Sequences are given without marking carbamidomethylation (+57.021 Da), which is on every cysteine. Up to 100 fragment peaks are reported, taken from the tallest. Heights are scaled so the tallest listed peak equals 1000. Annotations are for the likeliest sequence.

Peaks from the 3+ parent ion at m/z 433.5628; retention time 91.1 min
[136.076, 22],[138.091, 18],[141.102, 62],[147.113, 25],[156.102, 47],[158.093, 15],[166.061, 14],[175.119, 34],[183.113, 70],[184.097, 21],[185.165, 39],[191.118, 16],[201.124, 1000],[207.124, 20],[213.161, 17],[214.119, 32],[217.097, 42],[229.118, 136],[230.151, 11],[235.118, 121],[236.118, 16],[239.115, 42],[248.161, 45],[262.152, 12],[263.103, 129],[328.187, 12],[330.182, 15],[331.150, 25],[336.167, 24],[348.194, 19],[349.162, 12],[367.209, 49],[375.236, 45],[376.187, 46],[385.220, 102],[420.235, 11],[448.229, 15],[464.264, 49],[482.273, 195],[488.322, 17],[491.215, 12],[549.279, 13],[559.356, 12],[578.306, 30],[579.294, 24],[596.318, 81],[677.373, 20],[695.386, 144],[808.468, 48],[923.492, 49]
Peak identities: y(1) at 147.113; int(IV-CO) at 185.165; a(2) at 201.124; int(PH-CO) at 207.124; int(IV) at 213.161; int(VN) at 214.119; b(2) at 229.118; y(2)-H2O at 230.151; int(PH) at 235.118; int(HT) at 239.115; y(2) at 248.161; int(FD) at 263.103; int(DIV) at 328.187; int(PHT) at 336.167; y(6)++ at 348.194; int(NPH) at 349.162; y(3)-H2O at 367.209; b(3) at 376.187; y(3) at 385.220; int(VNPH) at 448.229; y(4)-H2O at 464.264; y(4) at 482.273; b(4) at 491.215; y(5)-H2O at 578.306; y(5)-NH3 at 579.294; y(5) at 596.318; y(6)-H2O at 677.373; y(6) at 695.386; y(7) at 808.468; y(8) at 923.492
Putative peptide: DLFDIVNPHTK
P(correct): 99%
PTMs: none | Chemical formula: C59H91N15O18 | Calculated monoisotopic mass: 1297.6667 Da | Precursor mass error: -0.1 ppm | Explained intensity: 83% | Neutral mass: 1297.667 Da

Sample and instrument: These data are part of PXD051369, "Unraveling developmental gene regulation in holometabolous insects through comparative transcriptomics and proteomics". The sample under study is from Bombyx mori. Conditions of this sample: material: whole animal; time: egg, freshly laid (white); stage: egg. Protease for the digest: trypsin. Acquisition details: instrument Orbitrap Exploris 480, fragmentation HCD.